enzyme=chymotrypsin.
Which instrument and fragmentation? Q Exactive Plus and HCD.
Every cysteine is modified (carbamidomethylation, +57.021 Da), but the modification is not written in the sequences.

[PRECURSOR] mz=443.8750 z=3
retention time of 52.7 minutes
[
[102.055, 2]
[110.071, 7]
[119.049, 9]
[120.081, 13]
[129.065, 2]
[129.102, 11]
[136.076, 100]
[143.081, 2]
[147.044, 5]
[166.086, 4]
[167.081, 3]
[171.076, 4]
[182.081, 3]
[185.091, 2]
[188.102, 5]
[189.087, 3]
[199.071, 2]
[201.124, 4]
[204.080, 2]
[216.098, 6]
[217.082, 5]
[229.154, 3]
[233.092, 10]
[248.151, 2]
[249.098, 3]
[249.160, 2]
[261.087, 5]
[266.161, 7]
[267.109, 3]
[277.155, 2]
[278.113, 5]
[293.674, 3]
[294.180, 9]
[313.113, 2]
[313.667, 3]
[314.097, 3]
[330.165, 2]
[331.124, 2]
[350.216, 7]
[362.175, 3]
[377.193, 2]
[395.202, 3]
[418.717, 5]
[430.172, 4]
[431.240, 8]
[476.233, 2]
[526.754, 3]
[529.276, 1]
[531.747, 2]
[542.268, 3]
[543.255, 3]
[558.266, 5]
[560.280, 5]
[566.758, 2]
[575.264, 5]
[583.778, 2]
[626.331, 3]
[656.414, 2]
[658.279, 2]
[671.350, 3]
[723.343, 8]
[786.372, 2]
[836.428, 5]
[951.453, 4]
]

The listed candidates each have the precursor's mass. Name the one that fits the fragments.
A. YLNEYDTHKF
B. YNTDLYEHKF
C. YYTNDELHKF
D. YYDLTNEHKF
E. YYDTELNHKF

(B)

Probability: 0.99
Peak annotations: 102.06 immonium E, 110.07 immonium H, 120.08 immonium F, 136.08 immonium Y, 166.09 y1, 188.10 internal NT-CO, 189.09 internal TD-CO, 199.07 internal TD-H2O, 216.10 internal NT, 217.08 internal TD, 249.10 internal EH-H2O, 261.09 b2-NH3, 266.16 internal HK, 267.11 internal EH, 277.16 y2-NH3, 278.11 b2, 294.18 y2, 313.11 internal NTD-H2O, 330.17 internal TDL, 331.12 internal NTD, 362.18 y5²⁺, 377.19 internal EHK-H2O, 395.20 internal EHK, 418.72 y6²⁺, 430.17 internal YEH, 431.24 y3, 476.23 y7²⁺, 526.75 y8²⁺, 542.27 y4-H2O, 543.26 y4-NH3, 558.27 internal YEHK, 560.28 y4, 575.26 y9-NH3²⁺, 583.78 y9²⁺, 723.34 y5, 836.43 y6, 951.45 y7